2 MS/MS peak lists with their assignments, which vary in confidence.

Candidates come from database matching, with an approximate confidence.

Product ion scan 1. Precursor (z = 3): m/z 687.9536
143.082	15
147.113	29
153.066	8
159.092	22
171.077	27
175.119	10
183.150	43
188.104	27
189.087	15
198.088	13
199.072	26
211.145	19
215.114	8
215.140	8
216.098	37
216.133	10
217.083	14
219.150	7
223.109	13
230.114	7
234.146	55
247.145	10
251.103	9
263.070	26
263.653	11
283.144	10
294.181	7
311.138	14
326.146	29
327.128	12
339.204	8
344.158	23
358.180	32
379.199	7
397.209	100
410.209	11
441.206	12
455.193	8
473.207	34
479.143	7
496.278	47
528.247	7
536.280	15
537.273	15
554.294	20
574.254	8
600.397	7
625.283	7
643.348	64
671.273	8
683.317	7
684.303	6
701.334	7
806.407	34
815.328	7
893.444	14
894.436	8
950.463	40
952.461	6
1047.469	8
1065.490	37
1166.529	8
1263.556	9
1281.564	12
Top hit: NTQPIM[Oxidation]N[Deamidated]T[Phospho]N[Deamidated]GSYFVYSK 90%; alternatively NTQPIM[Oxidation]NT[Phospho]N[Deamidated]GSYFVYSK via the M+1 peak 5%
The 1 Da shift has two readings: isotope or deamidation.
Identified fragments, assuming the first:
- 397.209: y3
- 643.348: y5
- 234.146: y2
- 496.278: y4
- 183.150: PI-CO internal
- 950.463: y8
- 1065.490: y9
- 216.098: b2
- 473.207: PIM[Oxidation]N[Deamidated] internal
- 806.407: y6
- 358.180: PIM[Oxidation] internal
- 147.113: y1
- 326.146: b3-H2O
- 188.104: a2
- 199.072: b2-NH3
- 263.070: M[Oxidation]N[Deamidated] internal
- 344.158: b3
- 554.294: b5
- 211.145: PI internal
- 536.280: b5-H2O
- 537.273: b5-NH3
- 311.138: YF internal
- 893.444: y7
- 198.088: b2-H2O
- 223.109: SY-CO internal
- 327.128: b3-NH3
- 441.206: b4
- 410.209: YFV internal
- 216.133: y2-H2O
- 247.145: FV internal
- 283.144: YF-CO internal
- 251.103: SY internal
- 1263.556: y11-H3PO4
- 339.204: QPI internal
- 894.436: y7 isotope
- 455.193: GSYF internal
- 219.150: FV-CO internal
- 683.317: b6-H2O
- 701.334: b6
- 230.114: TQ internal
- 379.199: y3-H2O
- 684.303: b6-NH3

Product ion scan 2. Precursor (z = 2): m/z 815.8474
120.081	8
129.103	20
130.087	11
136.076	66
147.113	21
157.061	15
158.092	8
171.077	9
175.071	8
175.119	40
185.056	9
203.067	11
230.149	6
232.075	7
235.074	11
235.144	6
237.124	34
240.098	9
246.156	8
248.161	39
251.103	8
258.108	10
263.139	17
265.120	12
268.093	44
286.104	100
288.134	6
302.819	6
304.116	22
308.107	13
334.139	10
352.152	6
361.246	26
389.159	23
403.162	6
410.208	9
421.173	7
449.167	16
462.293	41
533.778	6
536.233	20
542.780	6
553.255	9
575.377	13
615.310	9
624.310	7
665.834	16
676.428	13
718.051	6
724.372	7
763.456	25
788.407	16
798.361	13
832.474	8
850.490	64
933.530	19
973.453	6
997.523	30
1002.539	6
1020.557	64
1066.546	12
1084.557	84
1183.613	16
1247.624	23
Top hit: DST[Phospho]YSM[Oxidation]SSTLTLTK 45%; alternatively DSTYS[Phospho]M[Oxidation]SSTLTLTK 25%; alternatively DS[Phospho]TYSM[Oxidation]SSTLTLTK 25%
These differ only in where the modification sits.
Identified fragments, assuming the first:
- 286.104: b3-H3PO4
- 1084.557: y10
- 136.076: imm Y
- 850.490: y8
- 1020.557: y10-CH4SO
- 462.293: y4
- 248.161: y2
- 997.523: y9
- 361.246: y3
- 763.456: y7
- 1247.624: y11
- 147.113: y1
- 129.103: y1-H2O
- 933.530: y9-CH4SO
- 665.834: y12-H3PO4^2+
- 449.167: b4-H3PO4
- 1183.613: y11-CH4SO
- 676.428: y6
- 575.377: y5
- 1066.546: y10-H2O
- 203.067: b2
- 235.074: SM[Oxidation] internal
- 130.087: y1-NH3
- 615.310: y11-H2O^2+
- 185.056: b2-H2O
- 175.071: a2
- 832.474: y8-H2O
- 251.103: YS internal
- 624.310: y11^2+
- 230.149: y2-H2O
- 542.780: y10^2+
- 533.778: y10-H2O^2+

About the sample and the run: HA-agarose pulldown from NP-40 lysates, SDS-PAGE in-gel reduction, alkylation, trypsin digestion; LC-MS/MS on a 2 h gradient, Waters CSH C18 column, U3000 nanoRSLC coupled to Q Exactive HF. Recorded for this sample: organism: Mus musculus; material: G1E-ΔEnh cells, anti-HA pulldown.